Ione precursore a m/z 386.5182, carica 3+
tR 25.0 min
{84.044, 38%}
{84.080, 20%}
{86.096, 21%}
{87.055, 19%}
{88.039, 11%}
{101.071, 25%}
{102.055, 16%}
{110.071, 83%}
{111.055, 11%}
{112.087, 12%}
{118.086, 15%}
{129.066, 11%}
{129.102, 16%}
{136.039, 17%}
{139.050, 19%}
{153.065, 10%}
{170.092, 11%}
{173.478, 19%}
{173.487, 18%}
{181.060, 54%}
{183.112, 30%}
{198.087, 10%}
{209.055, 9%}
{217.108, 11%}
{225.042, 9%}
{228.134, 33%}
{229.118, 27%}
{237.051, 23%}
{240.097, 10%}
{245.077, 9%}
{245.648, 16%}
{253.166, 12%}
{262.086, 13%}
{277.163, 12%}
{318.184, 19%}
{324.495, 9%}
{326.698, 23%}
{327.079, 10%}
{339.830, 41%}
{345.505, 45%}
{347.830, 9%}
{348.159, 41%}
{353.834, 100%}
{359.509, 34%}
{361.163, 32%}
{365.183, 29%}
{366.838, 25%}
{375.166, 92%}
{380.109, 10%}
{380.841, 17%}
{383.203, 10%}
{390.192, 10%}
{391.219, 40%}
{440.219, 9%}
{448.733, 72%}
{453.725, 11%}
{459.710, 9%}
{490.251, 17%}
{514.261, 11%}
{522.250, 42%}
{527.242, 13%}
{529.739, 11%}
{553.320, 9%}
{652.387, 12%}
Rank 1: NM[Oxidation]DELRHQV
Probability correct: 99%
Modified residues: oxidation on M2 | Elemental formula: C46H76N16O17S | Calculated mass: 1156.5295 Da | Explained intensity: 42% | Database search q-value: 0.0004 | Protein: UBA-like domain-containing protein 2 (UBALD2, Q8IYN6) | Position in protein: 4-12 | Precursor neutral mass: 1156.533 Da
Explained peaks:
imm E-H2O 84.044
imm L/I 86.096
a1 87.055
imm D 88.039
imm Q 101.071
imm E 102.055
imm H 110.071
imm R-NH3 112.087
y1 118.086
b2-CH4SO 198.087
y2-H2O 228.134
y2-NH3 229.118
b2 262.086
y5-NH3++ 318.184
y5++ 326.698
p-CH4SO+++ 365.183
p-NH3+++ 380.841
y3 383.203
y6++ 391.219
y7-NH3++ 440.219
y7++ 448.733
y8-CH4SO++ 490.251
int(DELR) 514.261
y8++ 522.250
y5 652.387

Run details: Sample species: Homo sapiens. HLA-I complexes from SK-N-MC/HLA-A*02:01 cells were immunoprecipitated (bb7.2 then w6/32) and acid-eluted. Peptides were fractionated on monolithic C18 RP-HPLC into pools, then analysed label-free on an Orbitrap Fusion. Sample details: run type: fraction series; strain: SK-N-MC expressing HLA-A*02:01; material: cells; health: Ewing sarcoma; treatment: interferon gamma; dose: 100 IU/mL; time: 24 h; extract: HLA class I peptides (bb7.2 immunoprecipitation); fraction: 4. Enzyme field: none; sample not digested. Instrument: Orbitrap Fusion, HCD.